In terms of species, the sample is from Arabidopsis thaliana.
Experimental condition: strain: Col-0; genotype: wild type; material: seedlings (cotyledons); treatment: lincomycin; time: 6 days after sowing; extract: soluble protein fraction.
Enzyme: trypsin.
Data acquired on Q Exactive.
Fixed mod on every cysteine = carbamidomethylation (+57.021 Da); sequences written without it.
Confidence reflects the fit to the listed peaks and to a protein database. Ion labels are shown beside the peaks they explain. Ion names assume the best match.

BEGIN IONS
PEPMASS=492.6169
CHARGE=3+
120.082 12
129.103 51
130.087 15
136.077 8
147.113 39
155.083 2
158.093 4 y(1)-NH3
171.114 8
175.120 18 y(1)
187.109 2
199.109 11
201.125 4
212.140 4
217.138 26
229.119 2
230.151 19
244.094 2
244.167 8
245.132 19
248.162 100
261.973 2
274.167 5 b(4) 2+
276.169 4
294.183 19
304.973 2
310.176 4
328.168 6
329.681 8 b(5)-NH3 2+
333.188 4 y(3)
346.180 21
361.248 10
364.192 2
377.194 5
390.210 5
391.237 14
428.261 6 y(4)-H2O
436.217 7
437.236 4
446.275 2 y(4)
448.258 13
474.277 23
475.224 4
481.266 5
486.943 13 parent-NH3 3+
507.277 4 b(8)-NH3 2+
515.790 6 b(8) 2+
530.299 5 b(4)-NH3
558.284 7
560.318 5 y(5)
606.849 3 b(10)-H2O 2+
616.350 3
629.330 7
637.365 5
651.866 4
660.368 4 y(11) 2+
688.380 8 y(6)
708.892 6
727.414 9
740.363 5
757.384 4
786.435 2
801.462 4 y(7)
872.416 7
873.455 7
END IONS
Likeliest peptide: RRPHQLQNLSAR - confident
Molecular formula: C61H106N26O17; Precursor mass error: +4.0 ppm; Bonds covered: 8 of 11; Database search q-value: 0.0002; Measured neutral mass: 1474.829 Da; Residues the ladder does not order: R2-H4, S10-A11